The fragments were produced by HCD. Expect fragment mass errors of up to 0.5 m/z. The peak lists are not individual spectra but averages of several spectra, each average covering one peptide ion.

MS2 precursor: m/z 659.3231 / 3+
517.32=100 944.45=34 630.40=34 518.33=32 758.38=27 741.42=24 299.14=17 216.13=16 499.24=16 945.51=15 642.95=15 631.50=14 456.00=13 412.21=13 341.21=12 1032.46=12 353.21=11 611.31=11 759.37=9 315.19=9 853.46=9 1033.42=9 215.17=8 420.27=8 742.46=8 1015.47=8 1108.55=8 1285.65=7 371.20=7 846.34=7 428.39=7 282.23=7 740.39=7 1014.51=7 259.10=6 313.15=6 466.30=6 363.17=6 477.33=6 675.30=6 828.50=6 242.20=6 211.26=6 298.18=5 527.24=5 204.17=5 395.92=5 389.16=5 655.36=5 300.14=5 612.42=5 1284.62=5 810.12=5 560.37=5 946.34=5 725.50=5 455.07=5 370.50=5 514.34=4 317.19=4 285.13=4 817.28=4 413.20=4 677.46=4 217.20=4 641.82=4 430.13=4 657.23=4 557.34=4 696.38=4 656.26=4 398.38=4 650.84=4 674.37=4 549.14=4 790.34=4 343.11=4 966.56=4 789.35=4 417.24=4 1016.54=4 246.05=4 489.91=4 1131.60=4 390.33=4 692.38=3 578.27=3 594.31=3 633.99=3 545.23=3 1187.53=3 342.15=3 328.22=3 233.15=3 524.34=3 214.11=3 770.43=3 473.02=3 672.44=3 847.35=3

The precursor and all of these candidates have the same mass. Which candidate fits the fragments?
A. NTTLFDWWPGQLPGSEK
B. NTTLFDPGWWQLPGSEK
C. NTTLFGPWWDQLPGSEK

Which one? B, NTTLFDPGWWQLPGSEK. Matched b and y ions stand at 13 for A, 20 for B and 11 for C.

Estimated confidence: very strong, 99%
Peak assignments:
b2	216.13
b3-18	299.14
b3	317.19
y3	363.17
b4-18	412.21
y4	420.27
y5-18	499.24
y5	517.32
y5 13C	518.33
y10^2+	594.31
y6	630.40
y6 13C	631.50
y11^2+	642.95
b6-17	675.30
b6	692.38
y7-18	740.39
y7-17	741.42
y7-17 13C	742.46
y7	758.38
y7 13C	759.37
b7	789.35
b8	846.34
b8 13C	847.35
y8	944.45
y8 13C	945.51
b9-18	1014.51
b9	1032.46
b9 13C	1033.42
y10	1187.53
y11	1284.62